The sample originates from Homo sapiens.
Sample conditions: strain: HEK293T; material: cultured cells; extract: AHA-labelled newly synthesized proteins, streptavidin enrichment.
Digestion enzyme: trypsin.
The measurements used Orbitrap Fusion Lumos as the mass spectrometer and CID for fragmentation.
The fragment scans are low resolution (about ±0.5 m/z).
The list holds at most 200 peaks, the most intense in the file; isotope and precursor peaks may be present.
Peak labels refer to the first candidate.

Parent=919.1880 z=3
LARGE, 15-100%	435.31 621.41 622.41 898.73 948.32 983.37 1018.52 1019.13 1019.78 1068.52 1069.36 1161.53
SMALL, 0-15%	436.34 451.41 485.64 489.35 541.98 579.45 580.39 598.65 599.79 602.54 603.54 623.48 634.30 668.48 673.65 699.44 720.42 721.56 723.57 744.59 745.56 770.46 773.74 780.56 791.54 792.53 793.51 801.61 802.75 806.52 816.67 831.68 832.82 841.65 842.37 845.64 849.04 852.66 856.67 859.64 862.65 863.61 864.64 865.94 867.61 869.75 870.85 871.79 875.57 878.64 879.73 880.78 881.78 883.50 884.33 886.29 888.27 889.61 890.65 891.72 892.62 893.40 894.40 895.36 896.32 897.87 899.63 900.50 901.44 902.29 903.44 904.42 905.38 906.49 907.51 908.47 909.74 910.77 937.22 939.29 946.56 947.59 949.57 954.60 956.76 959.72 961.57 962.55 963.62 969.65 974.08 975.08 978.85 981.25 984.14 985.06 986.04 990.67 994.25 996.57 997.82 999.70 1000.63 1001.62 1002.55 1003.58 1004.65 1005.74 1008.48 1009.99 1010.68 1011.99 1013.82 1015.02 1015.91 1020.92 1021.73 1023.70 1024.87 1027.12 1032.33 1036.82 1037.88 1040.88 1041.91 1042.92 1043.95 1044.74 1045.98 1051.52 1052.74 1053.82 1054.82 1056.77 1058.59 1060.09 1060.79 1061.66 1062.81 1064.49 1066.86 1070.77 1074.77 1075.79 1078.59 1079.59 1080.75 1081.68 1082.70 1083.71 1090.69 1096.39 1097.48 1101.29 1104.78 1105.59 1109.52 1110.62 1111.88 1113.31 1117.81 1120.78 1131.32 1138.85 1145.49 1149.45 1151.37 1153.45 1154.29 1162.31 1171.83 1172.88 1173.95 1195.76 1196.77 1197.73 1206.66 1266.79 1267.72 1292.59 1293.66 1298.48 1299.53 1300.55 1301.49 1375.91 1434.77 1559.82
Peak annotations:
1068.52: b(20)^2
621.41: y(4)
622.41: y(4) M+1
983.37: b(18)^2
1161.53: b(21)^2
898.73: b(7)
435.31: y(3)
1018.52: b(19)^2
720.42: y(5)
862.65: y(7)
791.54: y(6)
947.59: b(17)^2
899.63: b(7) M+1
792.53: y(6) M+1
744.59: b(5)
801.61: b(6)
436.34: y(3) M+1
721.56: y(5) M+1
673.65: b(4)
602.54: b(3)
969.65: b(8)
961.57: y(8)
802.75: b(6) M+1
1074.77: y(9)
Putative IDs: {"[+304.2071]-ALLAAGPALIANGDELVAAVWPYR": "99%"}
Modifications: a TMTpro tag on the N-terminus
Theoretical neutral mass: 2754.5393 Da
Precursor mass error: +1.0 ppm
Bonds covered: 13 of 23
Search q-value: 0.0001
Source protein: Endoplasmic reticulum transmembrane helix translocase (ATP13A1, Q9HD20)
Neutral mass: 2754.542 Da
Stretches of unproven order: A1-L3, L9-E15, P22-R24